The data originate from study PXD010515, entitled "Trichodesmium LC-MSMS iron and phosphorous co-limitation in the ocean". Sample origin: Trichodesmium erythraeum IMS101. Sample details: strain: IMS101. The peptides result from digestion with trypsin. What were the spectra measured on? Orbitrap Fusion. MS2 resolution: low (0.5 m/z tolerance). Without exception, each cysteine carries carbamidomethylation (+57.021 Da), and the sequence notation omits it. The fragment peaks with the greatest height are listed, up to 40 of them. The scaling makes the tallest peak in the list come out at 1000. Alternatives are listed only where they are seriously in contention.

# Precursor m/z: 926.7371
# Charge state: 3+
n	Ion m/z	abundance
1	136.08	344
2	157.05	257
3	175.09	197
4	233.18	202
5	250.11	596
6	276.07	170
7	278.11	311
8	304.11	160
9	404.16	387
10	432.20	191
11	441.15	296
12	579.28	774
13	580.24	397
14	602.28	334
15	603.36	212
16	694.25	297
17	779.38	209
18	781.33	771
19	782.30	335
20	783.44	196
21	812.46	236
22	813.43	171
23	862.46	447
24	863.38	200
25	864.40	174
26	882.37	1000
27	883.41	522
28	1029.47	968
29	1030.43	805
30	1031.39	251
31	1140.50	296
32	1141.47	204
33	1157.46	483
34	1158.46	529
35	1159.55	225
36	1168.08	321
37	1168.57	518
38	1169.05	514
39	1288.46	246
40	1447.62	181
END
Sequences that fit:
1. NYYN(+0.98)GVTGVDTFGTMQFTSDFQER [about even, 60%]
Assignments:
m/z 136.08: immonium Y
m/z 157.05: y1-H2O
m/z 175.09: y1
m/z 250.11: a2
m/z 278.11: b2
m/z 304.11: y2
m/z 432.20: y3
m/z 441.15: b3
m/z 579.28: y4
m/z 580.24: y4 M+1
m/z 694.25: y5
m/z 781.33: y6
m/z 782.30: y6 M+1
m/z 882.37: y7
m/z 883.41: y7 M+1
m/z 1029.47: y8
m/z 1030.43: y8 M+1
m/z 1140.50: y9-NH3
m/z 1141.47: y9-NH3 M+1
m/z 1157.46: y9
m/z 1288.46: y10